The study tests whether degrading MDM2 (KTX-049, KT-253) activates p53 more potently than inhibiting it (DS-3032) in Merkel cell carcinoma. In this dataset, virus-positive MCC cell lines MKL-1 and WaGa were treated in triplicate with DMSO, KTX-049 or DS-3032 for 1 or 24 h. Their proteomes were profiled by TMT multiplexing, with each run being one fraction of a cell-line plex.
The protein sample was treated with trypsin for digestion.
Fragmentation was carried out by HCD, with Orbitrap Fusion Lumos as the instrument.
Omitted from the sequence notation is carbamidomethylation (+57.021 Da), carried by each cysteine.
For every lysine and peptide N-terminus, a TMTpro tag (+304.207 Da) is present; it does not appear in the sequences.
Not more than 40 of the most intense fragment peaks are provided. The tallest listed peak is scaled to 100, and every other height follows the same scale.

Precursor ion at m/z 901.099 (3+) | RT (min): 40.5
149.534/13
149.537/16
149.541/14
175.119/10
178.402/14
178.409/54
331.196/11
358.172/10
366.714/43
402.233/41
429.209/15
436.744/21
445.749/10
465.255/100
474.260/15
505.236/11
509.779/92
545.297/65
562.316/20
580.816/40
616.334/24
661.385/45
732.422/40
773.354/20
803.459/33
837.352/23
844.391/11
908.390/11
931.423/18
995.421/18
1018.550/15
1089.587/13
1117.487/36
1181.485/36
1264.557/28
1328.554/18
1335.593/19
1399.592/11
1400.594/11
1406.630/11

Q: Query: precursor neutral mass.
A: Result 2700.275 Da; calc: (m/z − 1.00728) × 3.

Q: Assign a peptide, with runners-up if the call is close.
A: GEAVAASGAAAAAAFGESAGQM[+15.9949]SNER
Conf.: 0.99

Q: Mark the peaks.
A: 661.385 -> b4, 732.422 -> b5, 1117.487 -> y11-CH4SO, 1181.485 -> y11, 803.459 -> b6, 1264.557 -> y12-CH4SO, 837.352 -> y7, 773.354 -> y7-CH4SO, 562.316 -> b3, 1335.593 -> y13-CH4SO, 931.423 -> y9-CH4SO, 1328.554 -> y12, 995.421 -> y9, 1018.550 -> b9, 1089.587 -> b10, 1406.630 -> y14-CH4SO, 1400.594 -> y13 iso1, 844.391 -> y8-CH4SO, 505.236 -> y4, 1399.592 -> y13, 908.390 -> y8, 175.119 -> y1